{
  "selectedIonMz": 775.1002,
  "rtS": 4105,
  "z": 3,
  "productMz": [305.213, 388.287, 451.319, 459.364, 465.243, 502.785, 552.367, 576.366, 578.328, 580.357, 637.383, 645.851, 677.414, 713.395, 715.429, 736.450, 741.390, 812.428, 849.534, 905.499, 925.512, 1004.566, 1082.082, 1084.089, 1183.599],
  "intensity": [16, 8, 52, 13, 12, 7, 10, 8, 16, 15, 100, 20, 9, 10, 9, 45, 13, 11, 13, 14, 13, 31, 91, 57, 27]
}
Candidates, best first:
1. [TMTpro]-C[Carbamidomethyl]LYALEEGIVRYTK[TMTpro] (probable, 90%)
Elemental formula: C93[13C]14H173N21[15N]4O29S | Share of listed intensity explained: 30% | Bonds covered: 9 of 13 | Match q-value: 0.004 | Protein: Large ribosomal subunit protein bL27m (MRPL27, Q9P0M9) | Protein positions: 88-101 | Observed mass: 2322.279 Da
Fragment ions: 451.32 -> y_1+ | 552.37 -> y_2+ | 715.43 -> y_3+ | 465.24 -> b_1+ | 578.33 -> b_2+ | 741.39 -> b_3+ | 812.43 -> b_4+ | 925.51 -> b_5+ | 1183.60 -> b_7+ | 713.40 -> a_3+ | 305.21 -> intact tag

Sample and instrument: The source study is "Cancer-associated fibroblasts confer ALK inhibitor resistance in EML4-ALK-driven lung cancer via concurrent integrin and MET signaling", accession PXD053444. Sampled organism(s): Homo sapiens. Peptides were produced with trypsin as the protease. The instrument in this experiment was Q Exactive.